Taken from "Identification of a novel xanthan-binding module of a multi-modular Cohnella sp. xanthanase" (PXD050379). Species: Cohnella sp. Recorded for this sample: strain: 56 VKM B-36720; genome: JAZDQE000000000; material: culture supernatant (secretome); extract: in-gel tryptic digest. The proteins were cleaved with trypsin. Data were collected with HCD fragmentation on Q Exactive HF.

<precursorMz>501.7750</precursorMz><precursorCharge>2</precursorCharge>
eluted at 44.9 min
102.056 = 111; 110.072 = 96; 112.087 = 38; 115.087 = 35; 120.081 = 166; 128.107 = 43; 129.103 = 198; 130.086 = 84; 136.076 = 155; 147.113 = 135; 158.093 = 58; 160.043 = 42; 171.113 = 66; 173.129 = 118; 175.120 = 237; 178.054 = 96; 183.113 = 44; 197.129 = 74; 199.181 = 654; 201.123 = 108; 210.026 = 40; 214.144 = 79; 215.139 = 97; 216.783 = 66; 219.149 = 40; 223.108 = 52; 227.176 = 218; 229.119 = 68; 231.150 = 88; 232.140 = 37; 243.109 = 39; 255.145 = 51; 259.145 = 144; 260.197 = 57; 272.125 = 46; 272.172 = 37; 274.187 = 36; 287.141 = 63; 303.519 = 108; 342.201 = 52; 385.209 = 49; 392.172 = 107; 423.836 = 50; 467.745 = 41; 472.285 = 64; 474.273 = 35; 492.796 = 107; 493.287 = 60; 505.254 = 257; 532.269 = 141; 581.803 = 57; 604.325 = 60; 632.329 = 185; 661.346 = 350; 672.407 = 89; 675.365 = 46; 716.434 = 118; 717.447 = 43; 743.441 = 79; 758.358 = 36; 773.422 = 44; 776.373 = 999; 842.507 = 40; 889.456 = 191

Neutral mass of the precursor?
1001.535 Da, the result of (m/z minus 1.00728) times 2.

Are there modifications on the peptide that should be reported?
Yes. Modification entry: carbamidomethylation on C7.

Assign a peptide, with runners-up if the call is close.
1) ILDGVIC[Carbamidomethyl]GR	high

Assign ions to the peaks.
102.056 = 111 [n/a]; 110.072 = 96 [n/a]; 112.087 = 38 [R-NH3 immonium]; 115.087 = 35 [n/a]; 120.081 = 166 [n/a]; 128.107 = 43 [n/a]; 129.103 = 198 [n/a]; 130.086 = 84 [n/a]; 136.076 = 155 [n/a]; 147.113 = 135 [n/a]; 158.093 = 58 [y1-NH3]; 160.043 = 42 [n/a]; 171.113 = 66 [n/a]; 173.129 = 118 [n/a]; 175.120 = 237 [y1]; 178.054 = 96 [n/a]; 183.113 = 44 [n/a]; 197.129 = 74 [n/a]; 199.181 = 654 [a2]; 201.123 = 108 [internal-LD-CO]; 210.026 = 40 [n/a]; 214.144 = 79 [n/a]; 215.139 = 97 [n/a]; 216.783 = 66 [n/a]; 219.149 = 40 [n/a]; 223.108 = 52 [n/a]; 227.176 = 218 [b2]; 229.119 = 68 [internal-LD]; 231.150 = 88 [n/a]; 232.140 = 37 [y2]; 243.109 = 39 [n/a]; 255.145 = 51 [n/a]; 259.145 = 144 [n/a]; 260.197 = 57 [n/a]; 272.125 = 46 [internal-DGV]; 272.172 = 37 [n/a]; 274.187 = 36 [n/a]; 287.141 = 63 [n/a]; 303.519 = 108 [n/a]; 342.201 = 52 [b3]; 385.209 = 49 [internal-LDGV]; 392.172 = 107 [y3]; 423.836 = 50 [n/a]; 467.745 = 41 [n/a]; 472.285 = 64 [n/a]; 474.273 = 35 [n/a]; 492.796 = 107 [n/a]; 493.287 = 60 [n/a]; 505.254 = 257 [y4]; 532.269 = 141 [n/a]; 581.803 = 57 [n/a]; 604.325 = 60 [y5]; 632.329 = 185 [n/a]; 661.346 = 350 [y6]; 672.407 = 89 [n/a]; 675.365 = 46 [n/a]; 716.434 = 118 [n/a]; 717.447 = 43 [n/a]; 743.441 = 79 [n/a]; 758.358 = 36 [y7-H2O]; 773.422 = 44 [n/a]; 776.373 = 999 [y7]; 842.507 = 40 [n/a]; 889.456 = 191 [y8]

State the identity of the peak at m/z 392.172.
At m/z 392.172 the ion is y3, which denotes the last 3 residues (CGR), charge 1+.

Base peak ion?
Identity of m/z 776.373: y7 - the last 7 residues (DGVICGR), charge 1+.

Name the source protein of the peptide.
Dihydrolipoamide acetyltransferase component of pyruvate dehydrogenase complex (DFP98_101438, A0A3D9KRZ7, Cohnella phaseoli), residues 460 to 468; the same sequence is also encoded elsewhere (other genes: 1).

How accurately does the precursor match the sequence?
The expected m/z is 501.7737, making the error +2.6 ppm.